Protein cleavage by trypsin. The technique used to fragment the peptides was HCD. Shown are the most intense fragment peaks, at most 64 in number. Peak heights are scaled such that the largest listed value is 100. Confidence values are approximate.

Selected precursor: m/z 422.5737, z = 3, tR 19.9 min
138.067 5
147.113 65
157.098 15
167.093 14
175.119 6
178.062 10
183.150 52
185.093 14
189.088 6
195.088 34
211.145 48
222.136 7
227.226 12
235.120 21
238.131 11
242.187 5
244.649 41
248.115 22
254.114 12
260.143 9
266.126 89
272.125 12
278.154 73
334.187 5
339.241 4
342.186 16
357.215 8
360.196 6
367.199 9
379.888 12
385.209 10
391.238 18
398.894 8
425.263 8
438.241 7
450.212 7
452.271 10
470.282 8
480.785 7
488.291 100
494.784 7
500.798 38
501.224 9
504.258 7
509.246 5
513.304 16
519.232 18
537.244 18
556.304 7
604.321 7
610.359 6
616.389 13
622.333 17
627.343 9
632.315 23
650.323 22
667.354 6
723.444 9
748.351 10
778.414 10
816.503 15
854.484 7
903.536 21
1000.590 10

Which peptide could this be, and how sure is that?
1) AGHPSSLKPIMK [very high]

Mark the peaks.
147.113 → y1
157.098 → internal PS-CO
167.093 → internal GH-CO
183.150 → internal PI-CO
185.093 → internal PS
195.088 → internal GH
211.145 → internal PI
235.120 → internal HP
238.131 → a3
242.187 → internal LK
244.649 → y4(2+)
248.115 → b3-H2O
254.114 → internal PSS-H2O
260.143 → y2-H2O
266.126 → b3
272.125 → internal PSS
278.154 → y2
339.241 → internal LKP
342.186 → internal PIM
379.888 → y10(3+)
385.209 → internal PSSL
391.238 → y3
398.894 → y11(3+)
438.241 → b9(2+)
450.212 → b5
452.271 → y8(2+)
470.282 → y4-H2O
488.291 → y4
494.784 → b10(2+)
500.798 → y9(2+)
509.246 → a6
513.304 → internal PSSLK
519.232 → b6-H2O
537.244 → b6
610.359 → internal PSSLKP
616.389 → y5
622.333 → a7
632.315 → b7-H2O
650.323 → b7
816.503 → y7
903.536 → y8
1000.590 → y9